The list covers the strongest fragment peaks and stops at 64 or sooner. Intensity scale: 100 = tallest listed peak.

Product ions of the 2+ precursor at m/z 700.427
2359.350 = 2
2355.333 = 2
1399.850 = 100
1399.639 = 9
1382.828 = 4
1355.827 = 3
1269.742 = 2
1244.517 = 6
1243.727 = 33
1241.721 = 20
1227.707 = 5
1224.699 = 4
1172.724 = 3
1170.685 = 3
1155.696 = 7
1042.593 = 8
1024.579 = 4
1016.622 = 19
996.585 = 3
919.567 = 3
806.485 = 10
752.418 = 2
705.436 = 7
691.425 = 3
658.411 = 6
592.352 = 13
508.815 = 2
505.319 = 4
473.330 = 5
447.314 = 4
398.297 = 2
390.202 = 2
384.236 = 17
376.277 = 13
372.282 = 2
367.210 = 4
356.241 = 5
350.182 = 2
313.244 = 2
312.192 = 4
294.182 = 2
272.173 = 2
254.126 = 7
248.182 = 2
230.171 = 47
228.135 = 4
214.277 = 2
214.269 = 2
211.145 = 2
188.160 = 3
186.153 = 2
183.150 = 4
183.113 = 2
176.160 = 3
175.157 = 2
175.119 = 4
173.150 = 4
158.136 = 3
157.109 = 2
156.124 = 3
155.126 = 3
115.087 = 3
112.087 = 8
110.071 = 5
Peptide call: LNRPLTLSEK[TMT6plex]
Confidence: very strong, 99%
Runners-up: n/a
Modifications: a TMT 6/10/11-plex tag on K10
Theoretical neutral mass: 1398.8398 Da
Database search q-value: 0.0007
Protein: Aconitate hydratase, mitochondrial (ACO2, Q99798)
Location: 59-68
Organism: Homo sapiens
Order taken from the database: L1-N2
Peak assignments:
ion	m/z
prec	1399.850
intact tag	230.171
y7	1016.622
b3	384.236
y3	592.352
y1	376.277
y5	806.485
imm. R-NH3	112.087
y4	705.436
y8-NH3	1155.696
a3	356.241
y2	505.319
b2	228.135
b3-NH3	367.210
b9	1024.579
int. PLT	312.192
a9	996.585
prec-H2O²⁺	691.425
y6	919.567
y8	1172.724
int. PLT-H2O	294.182
y7²⁺	508.815
y9-NH3	1269.742

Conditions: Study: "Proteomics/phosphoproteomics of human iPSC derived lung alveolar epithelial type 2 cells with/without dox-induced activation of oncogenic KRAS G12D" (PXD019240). The sample comes from Homo sapiens. The sample: strain: iPSC line with NKX2-1 GFP and SFTPC tdTomato reporters; material: iPSC-derived alveolar epithelial type 2 cells; genotype: doxycycline-inducible KRAS G12D in AAVS1; extract: whole proteome; tmt mix: doxycycline vs vehicle. Proteins were proteolysed with trypsin. For these measurements the instrument was Q Exactive HF-X. Multiply charged fragments may be listed at their singly charged m/z, since the data were charge-deconvoluted.